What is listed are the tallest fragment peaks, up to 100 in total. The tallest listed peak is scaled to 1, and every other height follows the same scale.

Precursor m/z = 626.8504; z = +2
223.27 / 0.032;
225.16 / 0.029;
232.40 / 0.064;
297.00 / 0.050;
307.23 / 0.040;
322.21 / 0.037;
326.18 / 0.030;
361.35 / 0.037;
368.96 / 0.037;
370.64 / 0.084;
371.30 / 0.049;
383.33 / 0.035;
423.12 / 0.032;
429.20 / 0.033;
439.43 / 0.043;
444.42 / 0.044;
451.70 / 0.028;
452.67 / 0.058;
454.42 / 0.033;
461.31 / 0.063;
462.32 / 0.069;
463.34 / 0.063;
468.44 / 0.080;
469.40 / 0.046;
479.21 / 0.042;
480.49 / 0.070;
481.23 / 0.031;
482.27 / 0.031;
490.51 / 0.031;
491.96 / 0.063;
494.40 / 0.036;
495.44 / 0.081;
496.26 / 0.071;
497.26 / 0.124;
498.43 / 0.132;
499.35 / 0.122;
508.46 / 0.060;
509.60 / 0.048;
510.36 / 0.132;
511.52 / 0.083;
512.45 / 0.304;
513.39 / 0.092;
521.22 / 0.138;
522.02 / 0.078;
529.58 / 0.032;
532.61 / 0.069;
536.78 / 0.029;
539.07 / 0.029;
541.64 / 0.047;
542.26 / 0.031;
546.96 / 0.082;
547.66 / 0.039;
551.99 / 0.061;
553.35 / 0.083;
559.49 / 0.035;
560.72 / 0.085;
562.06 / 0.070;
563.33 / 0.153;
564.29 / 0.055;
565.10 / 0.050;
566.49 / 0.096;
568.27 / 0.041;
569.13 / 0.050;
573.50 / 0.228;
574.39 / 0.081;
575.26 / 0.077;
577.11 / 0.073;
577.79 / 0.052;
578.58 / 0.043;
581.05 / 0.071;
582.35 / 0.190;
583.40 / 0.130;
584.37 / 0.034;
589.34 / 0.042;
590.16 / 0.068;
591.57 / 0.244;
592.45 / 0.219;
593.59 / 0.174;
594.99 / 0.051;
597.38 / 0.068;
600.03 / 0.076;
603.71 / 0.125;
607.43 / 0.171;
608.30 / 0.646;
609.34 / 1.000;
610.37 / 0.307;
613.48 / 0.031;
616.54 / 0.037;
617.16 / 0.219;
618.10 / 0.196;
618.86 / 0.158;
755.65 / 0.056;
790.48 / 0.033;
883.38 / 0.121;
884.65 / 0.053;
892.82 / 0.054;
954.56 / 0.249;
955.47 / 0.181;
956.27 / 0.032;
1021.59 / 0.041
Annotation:
  361.35 y3
  883.38 y7
  954.56 y8
  1021.59 b8
  608.30 b5-18
  498.43 b4 or y4
  609.34 b5-17 or y5-18
  955.47 y8+i
Candidate sequences:
  [Carbamidomethyl]-LKAKQEHEGR | 85%
Modified residues: carbamidomethylation on the N-terminus; Calculated mass: 1251.6684 Da; Precursor mass error: +14.2 ppm; Explained intensity: 25%; Protein match: Lupus La protein homolog (Ssb, P32067); Residues: 205-214; Species: Mus musculus; Observed mass: 1251.686 Da; Order not shown by the fragments: L1-K2, K4-H7, G9-R10

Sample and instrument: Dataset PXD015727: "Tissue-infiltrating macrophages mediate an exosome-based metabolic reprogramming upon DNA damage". In terms of species, the sample is from Mus musculus. Sample details: run type: fraction series; material: bone marrow-derived macrophage conditioned medium; medium: serum-free medium; time: 24 hours culture; extract: SDS-PAGE gel slices, in-gel trypsin digest. The peptides result from digestion with trypsin. Recorded on LTQ Orbitrap. The fragment scans are low resolution (about ±0.5 m/z).